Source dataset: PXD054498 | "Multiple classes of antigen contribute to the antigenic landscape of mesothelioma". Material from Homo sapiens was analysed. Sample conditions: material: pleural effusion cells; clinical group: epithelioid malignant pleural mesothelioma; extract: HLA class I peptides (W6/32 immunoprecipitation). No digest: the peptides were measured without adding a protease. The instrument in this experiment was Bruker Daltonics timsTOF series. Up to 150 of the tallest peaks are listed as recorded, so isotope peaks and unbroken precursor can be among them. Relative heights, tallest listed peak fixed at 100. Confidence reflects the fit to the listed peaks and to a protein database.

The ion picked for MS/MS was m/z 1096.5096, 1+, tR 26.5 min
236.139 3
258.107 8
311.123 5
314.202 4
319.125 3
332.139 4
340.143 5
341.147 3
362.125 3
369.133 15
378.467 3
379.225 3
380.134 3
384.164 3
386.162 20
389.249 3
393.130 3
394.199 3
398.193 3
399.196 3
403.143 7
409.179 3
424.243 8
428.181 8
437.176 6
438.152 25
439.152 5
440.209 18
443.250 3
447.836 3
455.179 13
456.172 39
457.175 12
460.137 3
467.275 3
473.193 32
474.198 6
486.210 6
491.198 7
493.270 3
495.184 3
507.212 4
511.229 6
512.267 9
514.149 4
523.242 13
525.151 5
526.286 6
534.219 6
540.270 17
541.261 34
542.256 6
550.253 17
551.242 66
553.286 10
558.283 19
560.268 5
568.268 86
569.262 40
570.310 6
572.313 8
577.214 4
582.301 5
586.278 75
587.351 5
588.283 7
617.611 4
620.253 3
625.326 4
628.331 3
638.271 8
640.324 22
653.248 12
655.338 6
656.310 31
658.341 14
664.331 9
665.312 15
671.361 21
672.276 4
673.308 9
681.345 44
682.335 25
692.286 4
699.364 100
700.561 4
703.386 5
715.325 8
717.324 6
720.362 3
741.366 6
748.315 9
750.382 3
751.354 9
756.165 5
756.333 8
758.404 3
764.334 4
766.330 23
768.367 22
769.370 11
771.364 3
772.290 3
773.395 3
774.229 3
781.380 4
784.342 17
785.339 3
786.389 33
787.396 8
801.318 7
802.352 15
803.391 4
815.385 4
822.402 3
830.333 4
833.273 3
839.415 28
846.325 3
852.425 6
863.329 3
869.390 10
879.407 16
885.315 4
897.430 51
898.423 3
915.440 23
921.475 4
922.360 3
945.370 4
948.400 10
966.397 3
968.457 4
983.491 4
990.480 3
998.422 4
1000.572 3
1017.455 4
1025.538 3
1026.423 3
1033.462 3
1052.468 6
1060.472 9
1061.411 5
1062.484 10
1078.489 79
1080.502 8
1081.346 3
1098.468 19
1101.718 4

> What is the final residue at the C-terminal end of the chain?
The residue is tyrosine (Y).

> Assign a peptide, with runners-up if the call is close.
QEQSIISEY
Estimated confidence: confident, 99%
Other possibilities: n/a

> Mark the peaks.
699.36 b6 | 568.27 b5-H2O | 1078.49 p-H2O | 586.28 b5 | 897.43 b8-H2O | 681.35 b6-H2O | 569.26 b5-NH3 | 456.17 b4-NH3 | 786.39 b7 | 473.19 b4 | 839.42 y7 | 682.34 b6-NH3 | 915.44 b8 | 768.37 b7-H2O | 671.36 a6 | 386.16 b3 | 558.28 a5 | 455.18 b4-H2O | 457.18 b4-NH3 iso1 | 769.37 b7-H2O iso1 | 787.40 b7 iso1 | 258.11 b2 | 511.23 y4 | 474.20 b4 iso1 | 311.12 y2 | 314.20 internal-SII | 968.46 y8 | 898.42 b8-H2O iso1 | 443.25 internal-IISE | 822.40 y7-NH3 | 758.40 a7